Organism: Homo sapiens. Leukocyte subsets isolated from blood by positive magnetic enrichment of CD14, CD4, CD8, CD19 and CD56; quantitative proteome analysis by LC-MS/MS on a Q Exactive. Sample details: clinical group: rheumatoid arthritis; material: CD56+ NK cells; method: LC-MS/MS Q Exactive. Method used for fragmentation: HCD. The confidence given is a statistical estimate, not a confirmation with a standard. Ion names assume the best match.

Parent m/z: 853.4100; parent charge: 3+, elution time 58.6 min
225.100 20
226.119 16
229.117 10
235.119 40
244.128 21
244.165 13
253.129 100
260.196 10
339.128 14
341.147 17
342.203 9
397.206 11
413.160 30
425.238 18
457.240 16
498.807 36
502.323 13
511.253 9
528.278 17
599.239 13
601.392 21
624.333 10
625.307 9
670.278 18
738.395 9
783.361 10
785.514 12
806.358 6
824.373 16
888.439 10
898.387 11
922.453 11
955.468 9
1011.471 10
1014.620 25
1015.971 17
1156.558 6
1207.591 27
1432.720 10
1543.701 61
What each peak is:
* 253.129 = y2
* 413.160 = y3
* 599.239 = y4
* 670.278 = y5
* 783.361 = y6
* 898.387 = y7
* 1011.471 = y8
* 1207.591 = y10
* 457.240 = b4
* 528.278 = b5
* 888.439 = b17++
* 235.119 = y2-H2O
* 511.253 = b5-NH3
* 342.203 = LDI internal
* 425.238 = PVLD internal
Candidates, best first:
1. VDKNAPTVC(+57.02)GHTAPVLDIAWC(+57.02)PH (prob. 90%)
Modifications: carbamidomethylation on C9 and carbamidomethylation on C21
Molecular formula: C112H172N32O33S2
Calculated mass: 2557.2206 Da
Source protein: Coronin-1A (CORO1A, P31146)
Residues: 70-92
Precursor neutral mass: 2557.208 Da
Stretches of unproven order: V1-N4, P6-A13, P14-V15, P22-H23